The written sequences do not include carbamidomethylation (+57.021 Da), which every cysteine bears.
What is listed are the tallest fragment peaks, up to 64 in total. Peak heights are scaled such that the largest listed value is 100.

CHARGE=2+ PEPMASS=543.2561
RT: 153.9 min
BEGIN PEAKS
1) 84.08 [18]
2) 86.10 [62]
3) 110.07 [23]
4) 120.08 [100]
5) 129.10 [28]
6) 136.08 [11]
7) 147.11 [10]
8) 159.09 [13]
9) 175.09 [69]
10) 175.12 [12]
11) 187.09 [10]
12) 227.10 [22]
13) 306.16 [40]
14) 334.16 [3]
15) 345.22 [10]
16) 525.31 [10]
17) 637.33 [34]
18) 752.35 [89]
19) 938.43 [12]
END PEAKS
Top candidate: FWDYELGR (prob. 99%)
Molecular formula: C52H68N12O14
Calculated monoisotopic mass: 1084.4978 Da
Precursor error: -0.1 ppm
Matched intensity: 67%
Cleavages seen: 5 of 7
Protein: Exonuclease (PP_4768, Q88DQ5)
Neutral mass: 1084.498 Da
Residues whose order the peaks leave open: Y4-E5, L6-G7
Peak assignments:
y1 +R 175.12
y3 +LG 345.22
y5 +YE 637.33
y6 +D 752.35
y7 +W 938.43
b2 +FW 334.16
a2 306.16
imm L/I 86.10
imm F 120.08
imm Y 136.08
imm W 159.09

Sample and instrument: Sample origin: Pseudomonas putida KT2440. Experimental condition: strain: PaW85 (KT2440 isogenic); material: whole cells; genotype: truA deletion; medium: M9 glucose + casamino acids; time: mid-log phase. Digest: trypsin. Spectrometer: LTQ Orbitrap XL.